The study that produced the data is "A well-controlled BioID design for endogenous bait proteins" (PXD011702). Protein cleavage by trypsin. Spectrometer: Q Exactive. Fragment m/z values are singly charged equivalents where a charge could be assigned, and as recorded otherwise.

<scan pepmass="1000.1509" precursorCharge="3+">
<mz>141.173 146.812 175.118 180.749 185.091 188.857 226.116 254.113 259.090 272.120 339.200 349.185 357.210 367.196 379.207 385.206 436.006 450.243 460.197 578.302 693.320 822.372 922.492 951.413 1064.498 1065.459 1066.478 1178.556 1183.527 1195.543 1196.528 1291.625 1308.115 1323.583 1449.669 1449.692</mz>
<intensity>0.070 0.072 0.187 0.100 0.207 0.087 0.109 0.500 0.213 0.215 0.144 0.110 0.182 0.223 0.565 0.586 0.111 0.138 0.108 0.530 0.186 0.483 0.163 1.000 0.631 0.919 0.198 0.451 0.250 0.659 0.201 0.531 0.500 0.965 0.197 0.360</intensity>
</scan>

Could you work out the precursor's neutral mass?
Using (m/z − 1.00728) × 3, the mass is 2997.431 Da.

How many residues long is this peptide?
The peptide is 27 residues long.

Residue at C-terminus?
Arginine, R.

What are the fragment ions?
y1 +R (175.12) | y3 +GF (379.21) | y4 +A (450.24) | y5 +Q (578.30) | y6 +D (693.32) | y7 +E (822.37) | y8 +E (951.41) | y9 +L (1064.50) | y10 +M (1195.54) | y11 +Q (1323.58) | b2 +SP (185.09) | b3 +S (272.12) | b4 +I (385.21) | b14 (1449.67) | b3-H2O (254.11) | b4-H2O (367.20) | a4 (357.21) | int(EE) (259.09)

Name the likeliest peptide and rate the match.
1. SPSIPPPADVTEEELLQMLEEDQAGFR (0.99)

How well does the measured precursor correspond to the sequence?
Compared with the calculated m/z (1000.1499), the error amounts to +1.0 ppm.

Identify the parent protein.
PIH1 domain-containing protein 1 (PIH1D1, Q9NWS0), residues 72 to 98.

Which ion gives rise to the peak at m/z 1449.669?
At m/z 1449.669 the ion is b14, which denotes the first 14 residues (SPSIPPPADVTEEE), charge 1+.